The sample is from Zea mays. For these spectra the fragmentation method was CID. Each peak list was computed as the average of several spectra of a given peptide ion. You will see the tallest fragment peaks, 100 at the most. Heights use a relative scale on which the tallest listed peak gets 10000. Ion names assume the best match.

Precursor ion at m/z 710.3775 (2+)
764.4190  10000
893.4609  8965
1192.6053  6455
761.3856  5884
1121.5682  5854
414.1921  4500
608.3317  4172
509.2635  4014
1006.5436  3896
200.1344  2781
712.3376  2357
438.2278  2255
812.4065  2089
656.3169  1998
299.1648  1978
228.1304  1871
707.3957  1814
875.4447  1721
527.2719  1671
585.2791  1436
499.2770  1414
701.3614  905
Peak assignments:
y4	438.2278
y5	509.2635
y6	608.3317
y7	707.3957
y8	764.4190
y9	893.4609
y10	1006.5436
y11	1121.5682
y12	1192.6053
b2	228.1304
b3	299.1648
b4	414.1921
b5	527.2719
b6	656.3169
b8	812.4065
y9-H2O	875.4447
a2	200.1344
a5	499.2770
precursor-H2O 2+	701.3614
Likeliest peptide: NLADLEGVVAGYAK
Estimated confidence: 99%
Modifications: none
Molecular formula: C63H102N16O21
Matched intensity: 88%
Backbone bonds with an ion: 9 of 13
Order not shown by the fragments: N1-L2, G11-K14